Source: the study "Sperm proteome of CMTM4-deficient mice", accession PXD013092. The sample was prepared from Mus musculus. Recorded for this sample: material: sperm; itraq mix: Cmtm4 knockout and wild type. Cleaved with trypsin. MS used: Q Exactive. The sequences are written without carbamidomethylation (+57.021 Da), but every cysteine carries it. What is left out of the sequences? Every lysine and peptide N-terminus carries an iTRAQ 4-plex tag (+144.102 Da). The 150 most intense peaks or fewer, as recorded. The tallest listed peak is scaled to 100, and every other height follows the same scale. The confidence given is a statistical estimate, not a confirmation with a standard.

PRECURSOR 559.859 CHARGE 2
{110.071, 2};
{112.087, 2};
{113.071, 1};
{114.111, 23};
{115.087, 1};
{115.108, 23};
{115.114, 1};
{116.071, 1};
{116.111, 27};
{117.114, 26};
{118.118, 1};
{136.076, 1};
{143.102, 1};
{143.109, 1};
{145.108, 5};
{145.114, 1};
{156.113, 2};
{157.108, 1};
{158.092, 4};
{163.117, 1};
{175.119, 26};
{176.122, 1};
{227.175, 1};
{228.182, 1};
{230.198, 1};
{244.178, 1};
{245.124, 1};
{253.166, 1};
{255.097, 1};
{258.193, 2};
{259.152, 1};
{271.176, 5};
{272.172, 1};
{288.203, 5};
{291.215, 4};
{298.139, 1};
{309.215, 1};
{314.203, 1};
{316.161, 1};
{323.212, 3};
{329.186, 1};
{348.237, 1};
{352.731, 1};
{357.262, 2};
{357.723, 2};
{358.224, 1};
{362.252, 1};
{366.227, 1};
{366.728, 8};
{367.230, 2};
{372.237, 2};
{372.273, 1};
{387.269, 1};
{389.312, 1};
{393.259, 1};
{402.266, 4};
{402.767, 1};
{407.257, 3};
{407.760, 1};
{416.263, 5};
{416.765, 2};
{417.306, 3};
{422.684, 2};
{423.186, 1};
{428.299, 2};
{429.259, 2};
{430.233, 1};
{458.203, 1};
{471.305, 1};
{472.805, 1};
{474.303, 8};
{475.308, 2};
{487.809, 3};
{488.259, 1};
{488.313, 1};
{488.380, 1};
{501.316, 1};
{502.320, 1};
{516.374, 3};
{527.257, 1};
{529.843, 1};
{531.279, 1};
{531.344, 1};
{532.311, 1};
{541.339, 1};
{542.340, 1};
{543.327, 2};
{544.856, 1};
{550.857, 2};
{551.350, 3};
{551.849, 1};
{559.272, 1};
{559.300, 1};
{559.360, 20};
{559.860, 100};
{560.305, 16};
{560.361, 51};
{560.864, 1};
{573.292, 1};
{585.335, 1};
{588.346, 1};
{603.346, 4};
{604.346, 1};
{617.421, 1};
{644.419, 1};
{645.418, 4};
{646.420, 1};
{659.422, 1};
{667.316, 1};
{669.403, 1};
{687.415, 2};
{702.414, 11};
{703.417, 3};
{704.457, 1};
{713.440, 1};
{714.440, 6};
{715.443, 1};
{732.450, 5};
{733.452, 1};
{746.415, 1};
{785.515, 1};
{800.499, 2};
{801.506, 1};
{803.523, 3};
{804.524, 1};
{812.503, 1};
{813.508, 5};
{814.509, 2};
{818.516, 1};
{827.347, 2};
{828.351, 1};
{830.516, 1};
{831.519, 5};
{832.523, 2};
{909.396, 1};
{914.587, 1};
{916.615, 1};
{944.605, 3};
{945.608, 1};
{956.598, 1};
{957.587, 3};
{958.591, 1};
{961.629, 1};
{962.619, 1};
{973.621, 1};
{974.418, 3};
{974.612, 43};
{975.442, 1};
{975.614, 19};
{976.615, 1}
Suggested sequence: KVESVLR [confident, 99%]
Theoretical neutral mass: 1117.7063 Da; Backbone bonds with an ion: 6 of 6; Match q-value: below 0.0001; Protein: Dynein axonemal heavy chain 8 (Dnah8, Q91XQ0); Position in protein: 914-920; Species: Mus musculus; Observed mass: 1117.703 Da; Order not fixed by the main ion series: none
Peaks accounted for:
559.860 → prec++
560.361 → prec++ isotope
116.111 → reporter
117.114 → reporter
175.119 → y1
114.111 → reporter
115.108 → reporter
702.414 → y6
474.303 → y4
366.728 → b4++
714.440 → b4-H2O
288.203 → y2
145.108 → cleaved tag
271.176 → y2-NH3
813.508 → b5-H2O
732.450 → b4
831.519 → b5
416.263 → b5++
645.418 → b3
158.092 → y1-NH3
603.346 → y5
703.417 → y6 isotope
944.605 → b6
803.523 → a5
551.350 → prec-NH3++
516.374 → b2
407.257 → b5-H2O++
417.306 → b1
367.230 → b4++ isotope
357.723 → b4-H2O++
550.857 → prec-H2O++
832.523 → b5 isotope
112.087 → imm R-NH3
814.509 → b5-H2O isotope
475.308 → y4 isotope
416.765 → b5++ isotope
704.457 → a4
472.805 → b6++
560.864 → prec++ 2nd isotope
715.443 → b4-H2O isotope
488.380 → a2
115.114 → reporter
945.608 → b6 isotope
358.224 → b4-H2O++ isotope
733.452 → b4 isotope
604.346 → y5 isotope
157.108 → y1-H2O
617.421 → a3
176.122 → y1 isotope
804.524 → a5 isotope
646.420 → b3 isotope
585.335 → y5-H2O
551.849 → prec-NH3++ isotope
118.118 → reporter isotope
387.269 → y3
389.312 → a1
407.760 → b5-H2O++ isotope